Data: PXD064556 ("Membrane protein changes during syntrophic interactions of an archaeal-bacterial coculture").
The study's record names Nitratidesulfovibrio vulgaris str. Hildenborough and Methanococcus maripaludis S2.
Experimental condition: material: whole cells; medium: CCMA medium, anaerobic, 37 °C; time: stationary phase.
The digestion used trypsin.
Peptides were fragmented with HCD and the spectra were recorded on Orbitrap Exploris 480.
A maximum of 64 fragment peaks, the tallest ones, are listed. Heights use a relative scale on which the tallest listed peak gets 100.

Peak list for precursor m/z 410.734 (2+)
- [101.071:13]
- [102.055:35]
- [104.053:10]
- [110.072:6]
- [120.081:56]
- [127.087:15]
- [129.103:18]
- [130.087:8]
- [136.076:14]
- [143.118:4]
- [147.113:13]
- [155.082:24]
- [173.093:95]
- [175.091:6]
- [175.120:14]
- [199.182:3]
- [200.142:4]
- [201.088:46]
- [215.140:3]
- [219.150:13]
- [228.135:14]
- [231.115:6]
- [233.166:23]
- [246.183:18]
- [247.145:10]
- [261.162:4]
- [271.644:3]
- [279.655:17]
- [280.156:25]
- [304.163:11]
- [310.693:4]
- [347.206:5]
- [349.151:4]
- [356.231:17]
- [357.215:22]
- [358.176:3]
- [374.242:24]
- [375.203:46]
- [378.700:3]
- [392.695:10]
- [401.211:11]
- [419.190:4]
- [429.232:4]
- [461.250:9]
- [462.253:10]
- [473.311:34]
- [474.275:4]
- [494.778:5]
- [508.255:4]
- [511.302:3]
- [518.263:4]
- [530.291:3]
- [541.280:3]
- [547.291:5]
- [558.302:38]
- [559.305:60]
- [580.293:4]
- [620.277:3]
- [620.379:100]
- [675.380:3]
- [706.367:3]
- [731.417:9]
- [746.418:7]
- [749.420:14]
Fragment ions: 147.113 [y1], 246.183 [y2], 374.242 [y3], 473.311 [y4], 620.379 [y5], 310.693 [y5 2+], 749.420 [y6], 201.088 [b2], 129.103 [y1-H2O], 130.087 [y1-NH3], 356.231 [y3-H2O], 357.215 [y3-NH3], 731.417 [y6-H2O], 173.093 [a2], 200.142 [int(VQ-CO)], 219.150 [int(FV-CO)], 228.135 [int(VQ)], 247.145 [int(FV)], 375.203 [int(FVQ)], 474.275 [int(FVQV)], 101.071 [imm. Q], 102.055 [imm. E], 120.081 [imm. F]
Call: AEFVQVK
ID confidence: almost certain, 99%
Runners-up: -
Modifications: none
Molecular formula: C38H61N9O11
Theoretical neutral mass: 819.4491 Da
Intensity explained: 61%
Backbone bonds with an ion: 6 of 6
Protein: Sigma-54 dependent transcriptional regulator/response regulator (DVU_3220, Q725H6)
Residues: 429-435
Taxon: Nitratidesulfovibrio vulgaris